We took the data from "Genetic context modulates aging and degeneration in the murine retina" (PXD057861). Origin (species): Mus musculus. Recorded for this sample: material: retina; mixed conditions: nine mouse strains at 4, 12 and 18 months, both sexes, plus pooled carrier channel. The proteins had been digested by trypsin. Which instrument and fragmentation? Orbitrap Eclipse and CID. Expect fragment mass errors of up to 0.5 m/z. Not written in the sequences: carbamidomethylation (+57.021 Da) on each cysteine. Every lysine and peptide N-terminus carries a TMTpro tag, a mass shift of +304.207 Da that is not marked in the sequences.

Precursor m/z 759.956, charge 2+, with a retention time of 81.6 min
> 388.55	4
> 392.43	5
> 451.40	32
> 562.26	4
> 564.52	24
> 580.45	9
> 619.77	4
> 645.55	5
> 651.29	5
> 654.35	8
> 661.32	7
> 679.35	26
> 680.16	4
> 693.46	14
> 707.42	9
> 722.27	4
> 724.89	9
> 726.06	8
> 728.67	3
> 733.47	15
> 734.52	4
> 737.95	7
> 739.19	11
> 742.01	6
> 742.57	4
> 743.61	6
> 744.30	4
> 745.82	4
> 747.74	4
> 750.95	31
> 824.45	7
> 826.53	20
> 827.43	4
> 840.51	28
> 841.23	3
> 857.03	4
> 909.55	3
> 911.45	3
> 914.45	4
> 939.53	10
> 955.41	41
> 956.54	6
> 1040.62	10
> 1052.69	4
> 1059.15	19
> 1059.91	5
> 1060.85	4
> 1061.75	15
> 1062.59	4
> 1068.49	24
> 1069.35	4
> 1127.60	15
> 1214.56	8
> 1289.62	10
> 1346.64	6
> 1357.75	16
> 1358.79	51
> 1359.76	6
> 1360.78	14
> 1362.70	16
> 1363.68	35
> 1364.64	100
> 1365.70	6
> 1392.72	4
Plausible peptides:
#1 SSTVFELK: 99%
Modified residues: only the fixed ones | Elemental formula: C57[13C]14H117N11[15N]4O20 | Share of listed intensity explained: 40% | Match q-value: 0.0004 | Source protein: Elongin-B (Elob, P62869) | Residues: 21-28 | Protein's organism: Mus musculus | Termini: one end was not made by the enzyme
Fragment matches: 392.43: b(1), 451.40: y(1), 562.26: b(3)-H2O, 564.52: y(2) or y(7)^2, 580.45: b(3), 661.32: b(4)-H2O, 679.35: b(4), 680.16: b(4) isotope, 693.46: y(3), 750.95: prec-H2O^2, 826.53: b(5), 827.43: b(5) isotope, 840.51: y(4), 939.53: y(5), 955.41: b(6), 956.54: b(6) isotope, 1040.62: y(6), 1068.49: b(7), 1069.35: b(7) isotope, 1127.60: y(7)